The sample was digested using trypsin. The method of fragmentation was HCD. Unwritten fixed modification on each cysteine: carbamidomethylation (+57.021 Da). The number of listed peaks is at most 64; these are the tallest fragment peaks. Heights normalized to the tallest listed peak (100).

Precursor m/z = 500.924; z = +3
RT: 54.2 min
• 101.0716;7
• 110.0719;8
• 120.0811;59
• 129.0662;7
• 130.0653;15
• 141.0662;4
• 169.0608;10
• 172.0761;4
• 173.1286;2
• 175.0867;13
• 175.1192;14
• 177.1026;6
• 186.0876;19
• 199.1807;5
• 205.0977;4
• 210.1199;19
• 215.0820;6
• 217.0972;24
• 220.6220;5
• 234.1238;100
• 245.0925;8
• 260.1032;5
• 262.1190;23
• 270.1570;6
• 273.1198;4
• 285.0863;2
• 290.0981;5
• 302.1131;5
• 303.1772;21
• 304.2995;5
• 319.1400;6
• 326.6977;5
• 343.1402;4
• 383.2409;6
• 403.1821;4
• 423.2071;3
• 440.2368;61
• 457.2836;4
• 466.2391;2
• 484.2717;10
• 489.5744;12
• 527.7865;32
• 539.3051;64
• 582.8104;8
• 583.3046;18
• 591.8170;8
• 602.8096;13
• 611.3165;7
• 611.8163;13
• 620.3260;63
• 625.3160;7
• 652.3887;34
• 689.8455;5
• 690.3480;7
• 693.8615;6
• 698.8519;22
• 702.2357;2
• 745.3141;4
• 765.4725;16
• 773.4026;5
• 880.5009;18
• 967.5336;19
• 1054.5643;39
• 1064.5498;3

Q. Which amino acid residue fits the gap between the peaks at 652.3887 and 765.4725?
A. Difference 113.0838, in line with leucine or isoleucine (L/I) (residue mass 113.0841).

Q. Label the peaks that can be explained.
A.
175.1192,y1
303.1772,y2
440.2368,y3
220.6220,y3++
539.3051,y4
270.1570,y4++
652.3887,y5
326.6977,y5++
765.4725,y6
383.2409,y6++
880.5009,y7
967.5336,y8
484.2717,y8++
1054.5643,y9
527.7865,y9++
591.8170,y10++
620.3260,y11++
693.8615,y12++
262.1190,b2
319.1400,b3
423.2071,y3-NH3
582.8104,y10-H2O++
583.3046,y10-NH3++
611.3165,y11-H2O++
611.8163,y11-NH3++
245.0925,b2-NH3
302.1131,b3-NH3
234.1238,a2
177.1026,int(FG-CO)
186.0876,int(GQ)
205.0977,int(FG)
273.1198,int(GQS)
290.0981,int(SSD)
403.1821,int(SSDL)
101.0716,Imm-Q
110.0719,Imm-H
120.0811,Imm-F

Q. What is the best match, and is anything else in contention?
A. {"NFGQSSDLLVHQR": "99%"}

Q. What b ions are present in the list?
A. b2 and b3.